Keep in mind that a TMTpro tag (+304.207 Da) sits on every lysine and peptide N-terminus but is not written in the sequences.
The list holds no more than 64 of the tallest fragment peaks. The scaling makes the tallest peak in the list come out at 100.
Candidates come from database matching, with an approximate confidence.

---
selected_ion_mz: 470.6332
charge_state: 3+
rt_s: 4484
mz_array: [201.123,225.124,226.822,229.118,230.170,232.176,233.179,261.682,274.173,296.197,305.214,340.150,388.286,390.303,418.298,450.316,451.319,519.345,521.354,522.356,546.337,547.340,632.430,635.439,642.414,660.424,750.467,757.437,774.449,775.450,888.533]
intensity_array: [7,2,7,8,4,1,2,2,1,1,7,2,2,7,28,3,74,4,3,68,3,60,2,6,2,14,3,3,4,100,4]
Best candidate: IELDLAK
ID confidence: 0.90
Close rivals: IELDIAK (0.05)
These differ only by I and L, which have the same mass.
Modifications: only the fixed ones
Theoretical neutral mass: 1408.8787 Da
Precursor error: -0.6 ppm
Matched intensity: 92%
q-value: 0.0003
Protein match: Small ribosomal subunit protein bS16 (rpsP, P62227)
Neutral mass: 1408.878 Da
Residues whose order the peaks leave open: none
Peaks accounted for for the leading candidate: internal LD-CO at 201.12; internal LD at 229.12; y2²⁺ at 261.68; intact tag at 305.21; a1 at 390.30; b1 at 418.30; y1 at 451.32; a2 at 519.35; y2 at 522.36; b2 at 547.34; a3 at 632.43; y3 at 635.44; b3-H2O at 642.41; b3 at 660.42; y4 at 750.47; b4-H2O at 757.44; b4 at 775.45; b5 at 888.53

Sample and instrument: Sample organism: Bdellovibrio bacteriovorus HD100. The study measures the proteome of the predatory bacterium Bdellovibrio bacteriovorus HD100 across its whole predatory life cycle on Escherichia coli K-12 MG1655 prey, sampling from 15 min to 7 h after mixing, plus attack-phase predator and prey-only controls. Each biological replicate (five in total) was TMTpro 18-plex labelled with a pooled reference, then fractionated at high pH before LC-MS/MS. Sample conditions: strain: HD100 and K-12 MG1655; material: cell pellet; genotype: wild type; medium: Ca/HEPES buffer. Protein cleavage by trypsin. Data acquired on Orbitrap Fusion Lumos.